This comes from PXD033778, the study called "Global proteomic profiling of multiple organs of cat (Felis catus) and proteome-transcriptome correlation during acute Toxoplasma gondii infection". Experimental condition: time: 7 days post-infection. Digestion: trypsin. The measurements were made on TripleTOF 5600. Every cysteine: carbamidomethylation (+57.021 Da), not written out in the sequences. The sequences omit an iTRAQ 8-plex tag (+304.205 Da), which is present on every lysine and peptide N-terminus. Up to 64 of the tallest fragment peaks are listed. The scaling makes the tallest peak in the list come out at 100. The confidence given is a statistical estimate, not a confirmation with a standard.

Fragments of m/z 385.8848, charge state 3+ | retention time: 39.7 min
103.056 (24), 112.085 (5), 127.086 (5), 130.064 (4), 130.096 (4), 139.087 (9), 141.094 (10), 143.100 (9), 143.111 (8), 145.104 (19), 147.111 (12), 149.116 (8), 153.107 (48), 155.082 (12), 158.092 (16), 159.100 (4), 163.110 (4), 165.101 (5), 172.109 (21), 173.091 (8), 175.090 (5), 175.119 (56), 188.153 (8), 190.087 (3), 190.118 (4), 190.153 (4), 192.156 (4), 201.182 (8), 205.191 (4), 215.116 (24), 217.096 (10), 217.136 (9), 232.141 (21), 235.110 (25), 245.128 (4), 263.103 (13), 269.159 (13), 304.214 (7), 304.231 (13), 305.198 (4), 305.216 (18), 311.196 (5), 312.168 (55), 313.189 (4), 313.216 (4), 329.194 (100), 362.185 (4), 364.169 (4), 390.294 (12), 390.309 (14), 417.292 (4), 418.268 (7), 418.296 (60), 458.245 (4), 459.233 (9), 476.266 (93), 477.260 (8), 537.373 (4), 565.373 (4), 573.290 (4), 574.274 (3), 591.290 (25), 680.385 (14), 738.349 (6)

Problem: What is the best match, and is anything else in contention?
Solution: LFDFPGR
Est. probability: 0.99

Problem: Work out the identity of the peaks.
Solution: 127.09 [int PG-CO] | 155.08 [int PG] | 158.09 [y1-NH3] | 165.10 [y3^2] | 175.12 [y1] | 215.12 [y2-NH3] | 217.14 [int FP-CO] | 232.14 [y2] | 235.11 [int FD-CO] | 245.13 [int FP] | 263.10 [int FD] | 312.17 [y3-NH3] | 329.19 [y3] | 390.31 [a1] | 418.30 [b1] | 459.23 [y4-NH3] | 476.27 [y4] | 537.37 [a2] | 565.37 [b2] | 591.29 [y5] | 680.39 [b3] | 738.35 [y6]

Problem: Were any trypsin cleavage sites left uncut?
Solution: Count: 0.

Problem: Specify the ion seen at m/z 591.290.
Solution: The ion y5 accounts for m/z 591.290: the last 5 residues (DFPGR), charge 1+.